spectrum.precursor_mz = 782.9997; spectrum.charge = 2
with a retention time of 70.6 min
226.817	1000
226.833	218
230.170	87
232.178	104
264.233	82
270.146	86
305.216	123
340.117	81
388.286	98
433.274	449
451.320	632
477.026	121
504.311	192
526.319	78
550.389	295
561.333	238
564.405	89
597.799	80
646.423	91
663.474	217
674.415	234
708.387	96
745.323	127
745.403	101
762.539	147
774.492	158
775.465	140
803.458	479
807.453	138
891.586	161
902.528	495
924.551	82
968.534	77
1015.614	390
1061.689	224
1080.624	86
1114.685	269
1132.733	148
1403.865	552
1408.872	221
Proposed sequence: (+304.21)-QAGIEVLVK(+304.21)
Match confidence: 99%
Modified residues: a TMTpro tag on the N-terminus and a TMTpro tag on K9
Molecular formula: C59[13C]14H127N13[15N]4O19
Intensity explained: 59%
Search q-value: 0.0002
From protein: ABC transporter, substrate binding protein (appA, Q6ML31)
Residues the ladder does not order: none
Matched peaks:
226.817	1000 = ?
226.833	218 = ?
230.170	87 = ?
232.178	104 = ?
264.233	82 = ?
270.146	86 = ?
305.216	123 = cleaved tag
340.117	81 = ?
388.286	98 = ?
433.274	449 = b1
451.320	632 = y1
477.026	121 = ?
504.311	192 = b2
526.319	78 = ?
550.389	295 = y2
561.333	238 = b3
564.405	89 = ?
597.799	80 = ?
646.423	91 = a4
663.474	217 = y3
674.415	234 = b4
708.387	96 = ?
745.323	127 = ?
745.403	101 = ?
762.539	147 = y4
774.492	158 = prec-17(2+)
775.465	140 = a5
803.458	479 = b5
807.453	138 = ?
891.586	161 = y5
902.528	495 = b6
924.551	82 = ?
968.534	77 = ?
1015.614	390 = b7
1061.689	224 = y7
1080.624	86 = ?
1114.685	269 = b8
1132.733	148 = y8
1403.865	552 = ?
1408.872	221 = ?

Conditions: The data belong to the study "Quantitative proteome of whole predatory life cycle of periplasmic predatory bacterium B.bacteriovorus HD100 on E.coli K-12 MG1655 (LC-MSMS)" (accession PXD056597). The sample under study is from Bdellovibrio bacteriovorus HD100. Peptides were generated by digestion with trypsin. Source instrument: Orbitrap Fusion Lumos.